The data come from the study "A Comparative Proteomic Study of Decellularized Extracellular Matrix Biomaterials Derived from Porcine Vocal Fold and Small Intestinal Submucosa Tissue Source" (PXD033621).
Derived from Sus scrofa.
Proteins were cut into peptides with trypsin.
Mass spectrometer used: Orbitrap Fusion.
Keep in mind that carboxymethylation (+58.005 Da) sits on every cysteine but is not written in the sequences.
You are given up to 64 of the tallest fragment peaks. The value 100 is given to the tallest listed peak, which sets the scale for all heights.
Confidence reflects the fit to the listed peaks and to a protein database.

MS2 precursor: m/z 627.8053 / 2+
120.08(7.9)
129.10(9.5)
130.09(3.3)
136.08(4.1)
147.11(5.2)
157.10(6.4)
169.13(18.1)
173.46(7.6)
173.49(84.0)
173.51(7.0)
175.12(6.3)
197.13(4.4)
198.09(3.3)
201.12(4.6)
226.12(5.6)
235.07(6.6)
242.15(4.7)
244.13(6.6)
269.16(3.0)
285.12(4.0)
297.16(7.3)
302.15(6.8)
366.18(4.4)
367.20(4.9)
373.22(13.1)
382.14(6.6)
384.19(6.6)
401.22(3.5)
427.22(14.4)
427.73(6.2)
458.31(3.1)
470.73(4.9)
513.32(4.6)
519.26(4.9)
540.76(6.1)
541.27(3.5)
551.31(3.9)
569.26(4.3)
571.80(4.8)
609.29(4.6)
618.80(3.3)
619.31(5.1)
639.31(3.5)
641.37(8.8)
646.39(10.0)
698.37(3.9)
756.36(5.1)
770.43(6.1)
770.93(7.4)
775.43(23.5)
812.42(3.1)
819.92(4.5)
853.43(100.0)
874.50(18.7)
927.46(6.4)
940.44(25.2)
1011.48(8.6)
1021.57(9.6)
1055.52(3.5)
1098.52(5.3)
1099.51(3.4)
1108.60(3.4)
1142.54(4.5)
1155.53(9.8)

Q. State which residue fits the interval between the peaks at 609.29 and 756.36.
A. Spacing 147.07 -> phenylalanine (F), residue mass 147.07.

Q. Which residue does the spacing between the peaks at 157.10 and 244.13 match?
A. The gap amounts to 87.03; the matching residue is serine (S) at residue mass 87.03.

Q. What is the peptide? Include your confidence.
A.
1. VGSASPFSTCLK | 99%

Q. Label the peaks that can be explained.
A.
120.08 immonium F
129.10 a2
130.09 y1-NH3
147.11 y1
157.10 b2
226.12 b3-H2O
244.13 b3
297.16 b4-H2O
384.19 b5-H2O
470.73 y8^2
540.76 y10-H2O^2
569.26 y11-H2O^2
609.29 y5
618.80 precursor-H2O^2
756.36 y6
940.44 y8
1011.48 y9
1098.52 y10
1155.53 y11
Probably mixed in: M[Oxidation]SFVESTAVLR (2+), giving y1 175.12, b2 235.07, b3 382.14, y4 458.31, y6 646.39, y7 775.43, y8 874.50, y9 1021.57, y10 1108.60